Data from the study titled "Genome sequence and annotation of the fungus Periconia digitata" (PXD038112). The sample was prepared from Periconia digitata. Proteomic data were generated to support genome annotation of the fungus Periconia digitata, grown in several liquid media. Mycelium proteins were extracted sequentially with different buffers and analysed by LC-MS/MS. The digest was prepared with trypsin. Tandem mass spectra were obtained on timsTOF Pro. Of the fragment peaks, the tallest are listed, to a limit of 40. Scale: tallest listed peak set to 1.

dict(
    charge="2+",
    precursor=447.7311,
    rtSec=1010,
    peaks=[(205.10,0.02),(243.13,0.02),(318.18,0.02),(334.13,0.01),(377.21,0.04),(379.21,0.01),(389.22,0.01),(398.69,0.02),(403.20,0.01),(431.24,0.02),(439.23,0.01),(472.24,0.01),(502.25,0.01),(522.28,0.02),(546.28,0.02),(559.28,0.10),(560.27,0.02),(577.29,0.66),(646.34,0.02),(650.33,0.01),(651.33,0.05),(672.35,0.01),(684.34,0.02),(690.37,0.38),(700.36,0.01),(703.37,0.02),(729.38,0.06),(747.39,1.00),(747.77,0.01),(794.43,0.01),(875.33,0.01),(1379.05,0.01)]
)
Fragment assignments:
b2: 205.10
b3: 318.18
y3: 377.21
y5-H2O: 559.28
y5-NH3: 560.27
y5: 577.29
y6: 690.37
y7-H2O: 729.38
y7: 747.39
Top candidate: FGLEATTR - firm
Precursor error: -14.6 ppm; Matched intensity: 86%; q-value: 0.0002; Order taken from the database: E4-A5, T6-R8